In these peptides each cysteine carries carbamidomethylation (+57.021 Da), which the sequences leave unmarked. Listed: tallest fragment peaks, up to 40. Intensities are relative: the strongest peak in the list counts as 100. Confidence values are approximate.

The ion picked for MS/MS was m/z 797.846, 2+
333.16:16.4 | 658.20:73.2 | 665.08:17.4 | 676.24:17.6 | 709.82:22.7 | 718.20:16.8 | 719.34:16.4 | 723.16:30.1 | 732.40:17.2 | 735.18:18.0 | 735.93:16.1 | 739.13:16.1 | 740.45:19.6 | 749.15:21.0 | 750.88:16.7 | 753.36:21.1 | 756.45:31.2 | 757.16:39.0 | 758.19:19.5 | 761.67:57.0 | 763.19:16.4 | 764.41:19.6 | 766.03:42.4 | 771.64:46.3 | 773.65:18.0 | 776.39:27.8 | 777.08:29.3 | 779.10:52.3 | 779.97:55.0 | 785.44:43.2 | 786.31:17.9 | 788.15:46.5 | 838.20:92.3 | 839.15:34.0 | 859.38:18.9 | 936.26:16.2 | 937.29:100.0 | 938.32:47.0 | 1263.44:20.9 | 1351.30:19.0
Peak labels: y3 +GEK 333.16 | y6 +MCV 723.16 | y7 +D 838.20 | y8 +V 937.29 | y12^2 676.24 | b6 658.20 | b7 +V 757.16 | b7-H2O 739.13 | b7 M+1 758.19 | y7 M+1 839.15 | y8 M+1 938.32
Match: GWDEGLVDMCVGEK
Probability: 0.90
Explained intensity: 38%; Cleavages seen: 5 of 13; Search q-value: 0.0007; Neutral mass: 1593.677 Da

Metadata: The origin of the sample is Pieris rapae rapae. Recorded for this sample: health: wild-caught adult male. Enzyme: trypsin. Instrument: Orbitrap Fusion Lumos; fragmentation: CID. Fragment masses are of low resolution, good to about 0.5 m/z.